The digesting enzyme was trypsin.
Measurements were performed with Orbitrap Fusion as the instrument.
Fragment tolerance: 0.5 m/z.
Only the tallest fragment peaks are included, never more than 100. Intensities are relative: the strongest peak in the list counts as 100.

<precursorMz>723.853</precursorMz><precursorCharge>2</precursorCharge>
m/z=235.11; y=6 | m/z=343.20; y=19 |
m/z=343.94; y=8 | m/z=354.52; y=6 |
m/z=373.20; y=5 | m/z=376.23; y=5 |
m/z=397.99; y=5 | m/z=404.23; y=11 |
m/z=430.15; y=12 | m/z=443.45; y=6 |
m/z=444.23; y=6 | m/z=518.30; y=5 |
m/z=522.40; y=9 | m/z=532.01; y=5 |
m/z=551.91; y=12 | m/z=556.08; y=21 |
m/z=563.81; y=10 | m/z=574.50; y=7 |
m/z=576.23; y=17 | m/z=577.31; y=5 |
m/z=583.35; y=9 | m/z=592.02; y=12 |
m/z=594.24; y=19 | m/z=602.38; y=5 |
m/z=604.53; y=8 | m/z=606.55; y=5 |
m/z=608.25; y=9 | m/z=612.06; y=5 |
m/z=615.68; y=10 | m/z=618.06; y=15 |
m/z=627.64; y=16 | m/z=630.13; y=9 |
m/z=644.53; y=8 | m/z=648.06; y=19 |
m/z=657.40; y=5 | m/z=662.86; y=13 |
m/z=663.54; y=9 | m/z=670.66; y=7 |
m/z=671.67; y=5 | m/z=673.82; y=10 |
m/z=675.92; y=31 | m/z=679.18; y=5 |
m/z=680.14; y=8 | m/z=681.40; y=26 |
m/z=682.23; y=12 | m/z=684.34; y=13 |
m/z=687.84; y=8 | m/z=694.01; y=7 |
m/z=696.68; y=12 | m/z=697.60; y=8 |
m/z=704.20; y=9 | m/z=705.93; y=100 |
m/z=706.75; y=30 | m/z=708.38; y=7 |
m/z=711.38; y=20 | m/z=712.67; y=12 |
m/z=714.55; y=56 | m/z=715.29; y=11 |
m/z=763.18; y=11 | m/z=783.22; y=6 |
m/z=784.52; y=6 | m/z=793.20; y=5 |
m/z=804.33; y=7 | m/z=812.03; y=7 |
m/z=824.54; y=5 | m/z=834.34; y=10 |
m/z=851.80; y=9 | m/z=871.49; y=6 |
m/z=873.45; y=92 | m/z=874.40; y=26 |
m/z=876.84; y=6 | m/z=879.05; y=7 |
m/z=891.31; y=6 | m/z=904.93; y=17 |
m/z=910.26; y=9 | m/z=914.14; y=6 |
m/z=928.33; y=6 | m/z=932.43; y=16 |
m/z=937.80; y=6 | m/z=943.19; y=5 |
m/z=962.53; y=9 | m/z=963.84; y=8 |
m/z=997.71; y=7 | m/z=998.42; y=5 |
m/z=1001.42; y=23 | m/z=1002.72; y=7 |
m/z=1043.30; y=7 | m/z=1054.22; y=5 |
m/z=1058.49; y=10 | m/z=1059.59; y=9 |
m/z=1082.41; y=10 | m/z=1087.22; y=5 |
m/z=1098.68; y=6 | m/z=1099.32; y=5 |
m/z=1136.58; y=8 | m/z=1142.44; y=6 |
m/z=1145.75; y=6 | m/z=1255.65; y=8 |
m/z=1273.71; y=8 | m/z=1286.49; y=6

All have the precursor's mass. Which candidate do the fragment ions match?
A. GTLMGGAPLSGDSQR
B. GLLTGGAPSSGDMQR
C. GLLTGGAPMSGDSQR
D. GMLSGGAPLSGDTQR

D, i.e. GMLSGGAPLSGDTQR. Matched b and y ion counts: 3 for A, 2 for B, 1 for C and 14 for D.

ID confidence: 99%
Identified fragments: 404.23 is y3 | 556.08 is b7-18 | 576.23 is y5 | 577.31 is y5 isotope | 714.55 is p-18(2+) | 784.52 is b9 | 871.49 is b10 | 873.45 is y8 | 874.40 is y8 isotope | 910.26 is b11-18 | 928.33 is b11 | 1001.42 is y10 | 1043.30 is b12 | 1058.49 is y11 | 1255.65 is b14-17